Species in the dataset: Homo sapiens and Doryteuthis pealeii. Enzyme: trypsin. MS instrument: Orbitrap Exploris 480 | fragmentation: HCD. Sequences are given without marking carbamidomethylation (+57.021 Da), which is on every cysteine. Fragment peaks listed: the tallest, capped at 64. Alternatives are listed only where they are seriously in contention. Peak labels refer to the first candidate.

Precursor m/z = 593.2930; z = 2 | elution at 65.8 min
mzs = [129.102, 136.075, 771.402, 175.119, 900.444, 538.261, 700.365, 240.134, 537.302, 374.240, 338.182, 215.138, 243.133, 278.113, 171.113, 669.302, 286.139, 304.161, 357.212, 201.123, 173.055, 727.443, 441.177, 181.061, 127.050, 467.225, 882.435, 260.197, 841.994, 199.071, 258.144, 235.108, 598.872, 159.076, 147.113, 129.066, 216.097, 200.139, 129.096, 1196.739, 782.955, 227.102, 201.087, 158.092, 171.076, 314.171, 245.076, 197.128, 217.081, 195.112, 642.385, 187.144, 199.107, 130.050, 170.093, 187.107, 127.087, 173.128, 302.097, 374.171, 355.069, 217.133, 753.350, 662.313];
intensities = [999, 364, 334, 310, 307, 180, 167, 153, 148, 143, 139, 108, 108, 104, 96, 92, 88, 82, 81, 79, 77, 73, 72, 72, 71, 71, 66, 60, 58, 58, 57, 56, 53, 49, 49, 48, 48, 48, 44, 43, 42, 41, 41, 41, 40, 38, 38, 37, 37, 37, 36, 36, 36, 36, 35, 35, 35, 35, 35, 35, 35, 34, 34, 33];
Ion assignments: [(129.102, "y1-H2O"), (136.075, "immonium Y"), (147.113, "y1"), (173.055, "b2"), (258.144, "a3"), (260.197, "y2"), (286.139, "b3"), (314.171, "int(IEA)"), (357.212, "y3-NH3"), (374.240, "y3"), (441.177, "int(YYN)"), (537.302, "y4"), (700.365, "y5"), (771.402, "y6"), (882.435, "y7-H2O"), (900.444, "y7")]
Peptide matches:
- GDIEAYYNLK 0.99
Modified residues: none
Elemental formula: C54H80N12O18
Monoisotopic mass: 1184.5714 Da
Precursor mass error: +0.1 ppm
Intensity explained: 50%
Backbone bonds with an ion: 8 of 9